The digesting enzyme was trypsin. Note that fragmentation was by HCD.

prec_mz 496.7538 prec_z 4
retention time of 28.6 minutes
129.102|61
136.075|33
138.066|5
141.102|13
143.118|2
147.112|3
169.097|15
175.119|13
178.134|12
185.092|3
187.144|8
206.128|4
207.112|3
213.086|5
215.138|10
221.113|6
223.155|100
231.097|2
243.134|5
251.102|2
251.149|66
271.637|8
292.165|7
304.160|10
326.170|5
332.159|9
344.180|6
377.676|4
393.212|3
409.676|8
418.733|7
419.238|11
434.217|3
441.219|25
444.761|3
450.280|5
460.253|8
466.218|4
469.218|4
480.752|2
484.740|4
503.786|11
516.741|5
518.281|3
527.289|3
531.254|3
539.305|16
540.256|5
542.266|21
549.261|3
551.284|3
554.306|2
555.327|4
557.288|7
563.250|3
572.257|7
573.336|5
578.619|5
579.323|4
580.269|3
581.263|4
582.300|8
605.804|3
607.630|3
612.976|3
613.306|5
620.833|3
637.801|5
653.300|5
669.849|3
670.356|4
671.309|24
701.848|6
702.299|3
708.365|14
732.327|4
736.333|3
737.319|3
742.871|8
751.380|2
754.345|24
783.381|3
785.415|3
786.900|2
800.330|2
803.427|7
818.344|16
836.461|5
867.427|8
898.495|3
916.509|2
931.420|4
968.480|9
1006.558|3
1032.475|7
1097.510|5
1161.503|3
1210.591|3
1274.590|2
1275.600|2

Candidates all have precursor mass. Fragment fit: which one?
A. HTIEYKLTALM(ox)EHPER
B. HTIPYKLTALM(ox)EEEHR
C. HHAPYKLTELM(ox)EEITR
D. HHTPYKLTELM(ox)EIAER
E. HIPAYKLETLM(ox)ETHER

HIPAYKLETLM(ox)ETHER, candidate E. How many b and y ions does each candidate match? 2 for A, 3 for B, 3 for C, 3 for D and 24 for E.

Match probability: 99%
Annotation: 136.075 is Y immonium; 141.102 is internal PA-28; 169.097 is internal PA; 175.119 is y1; 187.144 is internal TL-28; 213.086 is internal ET-18; 215.138 is internal TL; 221.113 is y3^2; 223.155 is a2; 231.097 is internal ET; 243.134 is internal LE; 251.149 is b2; 271.637 is y4^2; 292.165 is internal YK; 304.160 is y2; 326.170 is internal LET-18; 332.159 is internal PAY; 344.180 is internal LET; 377.676 is y6-64^2; 409.676 is y6^2; 419.238 is b4; 434.217 is y14^4; 441.219 is y3; 460.253 is internal PAYK; 466.218 is y7^2; 480.752 is prec-64^4; 484.740 is y8-64^2; 516.741 is y8^2; 518.281 is b9-18^2; 527.289 is b9^2; 542.266 is y4; 549.261 is y9-64^2; 554.306 is a5; 572.257 is y9-18^2; 573.336 is internal PAYKL; 578.619 is y14^3; 581.263 is y9^2; 582.300 is b5; 605.804 is y10-64^2; 637.801 is y10^2; 653.300 is y5-18; 669.849 is y11-64^2; 671.309 is y5; 701.848 is y11^2; 751.380 is y12-64^2; 754.345 is y6-64; 783.381 is y12^2; 800.330 is y6-18; 818.344 is y6; 867.427 is y14^2; 931.420 is y7; 968.480 is y8-64; 1032.475 is y8; 1274.590 is y10; 1275.600 is y10 iso1